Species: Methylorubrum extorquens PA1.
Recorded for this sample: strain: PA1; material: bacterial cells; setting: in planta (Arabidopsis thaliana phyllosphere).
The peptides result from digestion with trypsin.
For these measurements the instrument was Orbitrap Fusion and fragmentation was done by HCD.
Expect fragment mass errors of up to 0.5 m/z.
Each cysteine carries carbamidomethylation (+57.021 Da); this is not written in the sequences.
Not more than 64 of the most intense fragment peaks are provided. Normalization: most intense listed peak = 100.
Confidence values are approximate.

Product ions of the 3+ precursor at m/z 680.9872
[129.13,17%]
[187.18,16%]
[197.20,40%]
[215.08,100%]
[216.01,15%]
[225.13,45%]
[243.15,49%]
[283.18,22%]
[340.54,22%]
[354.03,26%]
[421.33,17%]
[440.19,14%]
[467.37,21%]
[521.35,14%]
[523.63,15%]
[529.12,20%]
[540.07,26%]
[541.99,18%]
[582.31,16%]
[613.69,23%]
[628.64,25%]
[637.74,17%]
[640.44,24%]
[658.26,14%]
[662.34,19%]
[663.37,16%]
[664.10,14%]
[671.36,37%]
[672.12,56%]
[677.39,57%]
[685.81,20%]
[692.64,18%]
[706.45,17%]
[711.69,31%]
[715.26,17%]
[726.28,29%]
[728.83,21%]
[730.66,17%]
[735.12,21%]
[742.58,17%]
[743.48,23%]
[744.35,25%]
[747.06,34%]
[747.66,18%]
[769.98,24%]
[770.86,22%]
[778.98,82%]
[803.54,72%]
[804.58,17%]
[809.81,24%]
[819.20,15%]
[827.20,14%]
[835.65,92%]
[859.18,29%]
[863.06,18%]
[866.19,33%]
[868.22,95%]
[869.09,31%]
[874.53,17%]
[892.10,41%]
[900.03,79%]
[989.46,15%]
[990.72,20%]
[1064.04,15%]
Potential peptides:
* EIELADRFENM(ox)GAQM(ox)VR 99%
Monoisotopic mass: 2039.9405 Da; Mass error: -0.3 ppm; Explained intensity: 37%
Labelled peaks:
m/z 215.08: a2
m/z 225.13: b2-H2O
m/z 243.15: b2
m/z 421.33: y3
m/z 467.37: b4-H2O
m/z 671.36: b6
m/z 677.39: y6
m/z 685.81: y11 2+
m/z 711.69: b12 2+
m/z 743.48: y12 2+
m/z 747.06: b13 2+
m/z 778.98: y13 2+
m/z 835.65: y14 2+
m/z 900.03: y15 2+